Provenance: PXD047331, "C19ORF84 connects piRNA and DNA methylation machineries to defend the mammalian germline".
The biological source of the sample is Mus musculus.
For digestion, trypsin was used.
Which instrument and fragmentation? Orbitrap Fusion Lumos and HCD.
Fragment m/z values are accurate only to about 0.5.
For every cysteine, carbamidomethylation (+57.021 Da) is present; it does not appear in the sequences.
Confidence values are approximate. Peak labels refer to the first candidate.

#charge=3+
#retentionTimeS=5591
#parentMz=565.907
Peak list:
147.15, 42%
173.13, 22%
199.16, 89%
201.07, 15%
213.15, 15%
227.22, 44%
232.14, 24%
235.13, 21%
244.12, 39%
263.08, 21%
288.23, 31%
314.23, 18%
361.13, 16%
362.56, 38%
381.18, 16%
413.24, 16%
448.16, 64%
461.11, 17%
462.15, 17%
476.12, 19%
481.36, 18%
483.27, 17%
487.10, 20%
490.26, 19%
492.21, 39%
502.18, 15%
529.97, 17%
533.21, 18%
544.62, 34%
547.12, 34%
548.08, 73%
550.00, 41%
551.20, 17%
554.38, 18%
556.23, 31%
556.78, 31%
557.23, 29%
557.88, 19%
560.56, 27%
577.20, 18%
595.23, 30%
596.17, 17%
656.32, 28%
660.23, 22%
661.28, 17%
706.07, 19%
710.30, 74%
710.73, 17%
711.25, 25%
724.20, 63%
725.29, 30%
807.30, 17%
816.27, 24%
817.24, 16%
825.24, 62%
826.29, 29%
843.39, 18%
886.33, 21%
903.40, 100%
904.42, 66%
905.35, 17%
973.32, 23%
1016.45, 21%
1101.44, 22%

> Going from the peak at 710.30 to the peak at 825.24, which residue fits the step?
That is a gap of 114.94, so it matches aspartate (D) (residue mass 115.03).

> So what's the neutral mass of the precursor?
In daltons, 1694.699, from (m/z − 1.00728) × 3.

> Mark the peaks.
y2: 232.14
y3: 361.13
y4: 448.16
y5: 595.23
y6: 710.30
y7: 825.24
y7²⁺: 413.24
b2: 235.13
b4: 462.15
b5: 577.20
b6: 724.20
b6²⁺: 362.56
b9: 1101.44
y7-H2O: 807.30
b6 13C: 725.29
y7 13C: 826.29

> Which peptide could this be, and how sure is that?
1. HPNLDM[Oxidation]FDDFSEGR | very strong

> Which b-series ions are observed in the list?
b2, b4, b5, b6 and b9.

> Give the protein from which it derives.
Transcription factor GATA-4 (Gata4, Q08369), residues 201 to 214.

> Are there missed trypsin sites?
Missed sites: 0.